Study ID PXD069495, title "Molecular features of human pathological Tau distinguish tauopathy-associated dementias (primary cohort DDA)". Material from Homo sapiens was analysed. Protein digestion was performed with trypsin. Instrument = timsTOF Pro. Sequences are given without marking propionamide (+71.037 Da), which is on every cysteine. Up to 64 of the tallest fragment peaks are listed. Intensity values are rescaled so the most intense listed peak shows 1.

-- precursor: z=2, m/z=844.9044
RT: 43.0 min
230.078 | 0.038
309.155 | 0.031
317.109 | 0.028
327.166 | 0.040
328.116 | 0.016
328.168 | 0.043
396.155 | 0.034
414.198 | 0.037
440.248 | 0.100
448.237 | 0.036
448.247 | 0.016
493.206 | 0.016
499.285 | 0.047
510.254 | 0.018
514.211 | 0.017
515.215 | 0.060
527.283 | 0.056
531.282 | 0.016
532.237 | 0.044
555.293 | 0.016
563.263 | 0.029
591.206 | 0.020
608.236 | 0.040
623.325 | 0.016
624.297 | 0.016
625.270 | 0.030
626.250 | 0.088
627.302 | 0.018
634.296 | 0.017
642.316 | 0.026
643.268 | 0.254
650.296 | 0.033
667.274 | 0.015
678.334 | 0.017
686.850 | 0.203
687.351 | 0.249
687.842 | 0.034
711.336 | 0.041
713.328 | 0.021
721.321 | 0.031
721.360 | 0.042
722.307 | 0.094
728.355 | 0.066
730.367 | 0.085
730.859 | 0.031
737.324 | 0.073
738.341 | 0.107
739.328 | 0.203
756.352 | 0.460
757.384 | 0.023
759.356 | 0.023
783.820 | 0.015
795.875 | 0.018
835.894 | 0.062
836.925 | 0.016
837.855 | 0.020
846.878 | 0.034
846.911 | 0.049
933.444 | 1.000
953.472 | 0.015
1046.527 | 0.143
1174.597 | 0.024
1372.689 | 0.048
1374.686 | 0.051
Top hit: NDSPTQIPVSSDVCR [0.99]
Mods: only the fixed ones
Calculated mass: 1687.7835 Da
Error: +6.3 ppm
Matched intensity: 76%
Cleavages seen: 9 of 14
Source protein: TBC1 domain family member 15 (TBC1D15, Q8TC07)
Protein's organism: Homo sapiens
Neutral mass: 1687.794 Da
Residues whose order the peaks leave open: N1-D2, P4-T5, P8-V9, V13-R15
Fragment annotation: 448.237: y3 | 563.263: y4 | 650.296: y5 | 737.324: y6 | 933.444: y8 | 1046.527: y9 | 1174.597: y10 | 1372.689: y12 | 686.850: y12^2 | 730.367: y13^2 | 230.078: b2 | 317.109: b3 | 515.215: b5 | 643.268: b6 | 756.352: b7 | 678.334: y12-NH3^2 | 721.360: y13-H2O^2 | 396.155: b4-H2O | 626.250: b6-NH3 | 738.341: b7-H2O | 739.328: b7-NH3 | 728.355: a7 | 835.894: p-H2O^2 | 309.155: int. PTQ-H2O | 327.166: int. PTQ | 414.198: int. SPTQ | 687.351: y12^2 M+1